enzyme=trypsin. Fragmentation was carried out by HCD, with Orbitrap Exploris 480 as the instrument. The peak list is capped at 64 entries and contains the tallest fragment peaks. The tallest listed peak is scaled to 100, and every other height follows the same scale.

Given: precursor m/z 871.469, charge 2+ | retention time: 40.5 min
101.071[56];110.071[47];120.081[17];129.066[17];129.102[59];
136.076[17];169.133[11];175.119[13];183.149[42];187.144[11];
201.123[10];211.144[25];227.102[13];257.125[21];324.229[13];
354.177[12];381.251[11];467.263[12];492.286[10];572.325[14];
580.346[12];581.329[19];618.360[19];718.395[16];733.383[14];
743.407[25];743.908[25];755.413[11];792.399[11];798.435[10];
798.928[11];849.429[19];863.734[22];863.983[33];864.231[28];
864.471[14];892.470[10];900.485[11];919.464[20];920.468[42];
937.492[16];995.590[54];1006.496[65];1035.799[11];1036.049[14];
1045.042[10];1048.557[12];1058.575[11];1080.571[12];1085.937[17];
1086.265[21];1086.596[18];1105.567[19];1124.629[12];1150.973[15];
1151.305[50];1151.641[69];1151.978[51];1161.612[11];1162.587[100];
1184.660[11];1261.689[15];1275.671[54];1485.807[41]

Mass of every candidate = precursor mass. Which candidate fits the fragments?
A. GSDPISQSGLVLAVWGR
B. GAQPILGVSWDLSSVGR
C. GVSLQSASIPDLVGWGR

GAQPILGVSWDLSSVGR, candidate B. Matched b and y ions by option: 1 for A, 15 for B and 1 for C.

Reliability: 99%
What each peak is: 175.12 (y1) | 618.36 (y6) | 733.38 (y7) | 919.46 (y8) | 1006.50 (y9) | 1105.57 (y10) | 1162.59 (y11) | 1275.67 (y12) | 1485.81 (y14) | 743.41 (y14++) | 129.07 (b2) | 257.13 (b3) | 354.18 (b4) | 467.26 (b5) | 580.35 (b6) | 798.44 (y15-H2O++) | 798.93 (y15-NH3++) | 101.07 (a2) | 324.23 (internal-PIL) | 381.25 (internal-PILG) | 743.91 (y14++ isotope)